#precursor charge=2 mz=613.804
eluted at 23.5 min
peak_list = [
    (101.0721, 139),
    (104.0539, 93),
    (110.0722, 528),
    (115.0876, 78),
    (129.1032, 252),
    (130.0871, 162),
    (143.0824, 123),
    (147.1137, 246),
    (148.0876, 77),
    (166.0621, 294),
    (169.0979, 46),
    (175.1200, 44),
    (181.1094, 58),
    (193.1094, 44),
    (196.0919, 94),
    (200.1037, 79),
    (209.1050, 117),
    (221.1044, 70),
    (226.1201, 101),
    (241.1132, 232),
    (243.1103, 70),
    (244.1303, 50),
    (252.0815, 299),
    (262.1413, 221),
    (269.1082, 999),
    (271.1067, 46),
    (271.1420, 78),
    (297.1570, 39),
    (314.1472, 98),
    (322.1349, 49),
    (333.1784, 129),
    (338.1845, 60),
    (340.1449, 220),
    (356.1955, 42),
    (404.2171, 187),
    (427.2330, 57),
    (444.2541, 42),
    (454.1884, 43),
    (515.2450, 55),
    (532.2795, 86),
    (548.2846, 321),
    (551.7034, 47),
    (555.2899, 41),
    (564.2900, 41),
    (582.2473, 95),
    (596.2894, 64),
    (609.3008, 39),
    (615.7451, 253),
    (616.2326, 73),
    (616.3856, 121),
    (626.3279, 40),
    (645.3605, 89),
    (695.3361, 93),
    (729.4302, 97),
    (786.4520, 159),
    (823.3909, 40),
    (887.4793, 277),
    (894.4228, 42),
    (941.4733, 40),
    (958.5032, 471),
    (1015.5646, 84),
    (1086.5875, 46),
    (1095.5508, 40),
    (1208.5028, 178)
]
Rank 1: MHANQLQAADK (confidence 0.99)
Matched intensity: 67%; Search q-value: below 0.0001; Organism: Candida albicans; Measured neutral mass: 1225.593 Da; Order not fixed by the main ion series: none
Labelled peaks: 101.07 is Q immonium, 104.05 is M immonium, 110.07 is H immonium, 115.09 is int. AA-CO, 129.10 is y1-H2O+, 130.09 is y1-NH3+, 143.08 is int. AA, 147.11 is y1+, 181.11 is int. HA-CO, 200.10 is int. QA, 209.11 is int. HA, 241.11 is a2+, 243.11 is int. NQ, 244.13 is y2-H2O+, 262.14 is y2+, 269.11 is b2+, 271.14 is int. QAA, 314.15 is int. ANQ, 322.13 is b3-H2O+, 333.18 is y3+, 340.14 is b3+, 356.20 is int. NQL, 404.22 is y4+, 427.23 is int. ANQL, 454.19 is b4+, 515.25 is y5-NH3+, 532.28 is y5+, 548.28 is y10++, 582.25 is b5+, 645.36 is y6+, 695.34 is b6+, 823.39 is b7+, 894.42 is b8+, 941.47 is y9-NH3+, 958.50 is y9+, 1095.55 is y10+

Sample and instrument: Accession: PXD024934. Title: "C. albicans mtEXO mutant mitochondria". The sample was prepared from Candida albicans. The peptides come from proteins digested with trypsin. The peptide ions were fragmented by HCD; the mass spectrometer was LTQ Orbitrap Elite.